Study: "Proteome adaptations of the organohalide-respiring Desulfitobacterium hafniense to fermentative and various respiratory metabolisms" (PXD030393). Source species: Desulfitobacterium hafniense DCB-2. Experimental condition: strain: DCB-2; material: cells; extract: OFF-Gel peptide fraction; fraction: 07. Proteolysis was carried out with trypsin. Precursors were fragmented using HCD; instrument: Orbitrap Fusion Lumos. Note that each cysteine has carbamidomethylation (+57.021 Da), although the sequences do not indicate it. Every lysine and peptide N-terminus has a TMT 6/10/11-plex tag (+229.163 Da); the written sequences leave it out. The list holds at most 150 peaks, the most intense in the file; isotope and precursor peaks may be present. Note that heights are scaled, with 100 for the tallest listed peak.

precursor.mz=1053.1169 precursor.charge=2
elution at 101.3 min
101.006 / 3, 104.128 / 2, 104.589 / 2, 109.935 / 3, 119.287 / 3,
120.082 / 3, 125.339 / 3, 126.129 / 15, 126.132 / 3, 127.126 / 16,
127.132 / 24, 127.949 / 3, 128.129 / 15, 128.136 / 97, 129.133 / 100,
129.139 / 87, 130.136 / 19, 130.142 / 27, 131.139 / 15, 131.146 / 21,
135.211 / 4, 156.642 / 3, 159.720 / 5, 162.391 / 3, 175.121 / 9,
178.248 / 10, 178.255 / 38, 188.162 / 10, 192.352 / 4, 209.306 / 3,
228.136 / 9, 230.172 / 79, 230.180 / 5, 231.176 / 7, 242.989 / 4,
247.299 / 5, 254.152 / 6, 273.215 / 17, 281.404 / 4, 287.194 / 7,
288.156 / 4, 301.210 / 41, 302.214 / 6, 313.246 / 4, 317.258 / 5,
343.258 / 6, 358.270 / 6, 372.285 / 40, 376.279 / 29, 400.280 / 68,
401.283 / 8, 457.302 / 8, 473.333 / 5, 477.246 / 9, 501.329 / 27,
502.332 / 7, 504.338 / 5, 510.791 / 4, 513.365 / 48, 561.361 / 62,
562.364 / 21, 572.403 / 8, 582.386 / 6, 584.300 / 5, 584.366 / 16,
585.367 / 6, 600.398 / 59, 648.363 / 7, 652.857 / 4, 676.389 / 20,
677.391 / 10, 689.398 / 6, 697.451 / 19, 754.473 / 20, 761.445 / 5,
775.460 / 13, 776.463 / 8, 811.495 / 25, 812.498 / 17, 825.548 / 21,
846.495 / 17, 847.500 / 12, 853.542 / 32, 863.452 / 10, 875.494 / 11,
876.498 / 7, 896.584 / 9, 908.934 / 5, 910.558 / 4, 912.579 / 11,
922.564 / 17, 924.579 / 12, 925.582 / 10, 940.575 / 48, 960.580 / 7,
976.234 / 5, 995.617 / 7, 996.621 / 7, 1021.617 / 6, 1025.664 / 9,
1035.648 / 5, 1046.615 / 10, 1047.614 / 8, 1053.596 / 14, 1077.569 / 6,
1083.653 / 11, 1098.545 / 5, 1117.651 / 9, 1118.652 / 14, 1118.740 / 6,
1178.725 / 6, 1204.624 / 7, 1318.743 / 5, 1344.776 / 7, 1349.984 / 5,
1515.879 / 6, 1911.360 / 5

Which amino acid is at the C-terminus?
K, lysine.

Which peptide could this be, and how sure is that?
AVTM[+15.9949]LNIASIAVDGQK, probability 0.99

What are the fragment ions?
- reporter, 129.133
- reporter, 128.136
- reporter, 129.139
- intact tag, 230.172
- b(2), 400.280
- y(3), 561.361
- b(1), 301.210
- a(2), 372.285
- y(1), 376.279
- b(3), 501.329
- reporter, 130.142
- b(6)-64, 811.495
- reporter, 127.132
- y(3) iso1, 562.364
- reporter, 131.146
- y(4), 676.389
- b(5)-64, 697.451
- reporter, 130.136
- a(1), 273.215
- y(6), 846.495
- b(6)-64 iso1, 812.498
- reporter, 127.126
- b(4)-64, 584.366
- reporter, 128.129
- reporter, 131.139
- reporter, 126.129
- y(5), 775.460
- b(7)-64, 924.579
- a(6), 847.500
- b(6), 875.494
- y(4) iso1, 677.391
- y(8), 1046.615
- b(7)-64 iso1, 925.582
- y(9), 1117.651
- b(2) iso1, 401.283
- y(5) iso1, 776.463
- y(8) iso1, 1047.614
- b(3) iso1, 502.332
- intact tag iso1, 231.176
- b(4), 648.363
- b(6) iso1, 876.498
- y(11), 1344.776
- b(8)-64 iso1, 996.621
- b(8)-64, 995.617
- b(4)-64 iso1, 585.367
- y(1)-18, 358.270
- b(1) iso1, 302.214
- y(2), 504.338
- b(5), 761.445
- a(3), 473.333
- reporter, 126.132

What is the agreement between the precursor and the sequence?
Since the calculated m/z is 1053.1057, the error works out to +10.7 ppm.

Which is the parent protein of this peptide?
Extracellular solute-binding protein family 5 (Dhaf_0337, B8G0Y5), residues 136 to 151.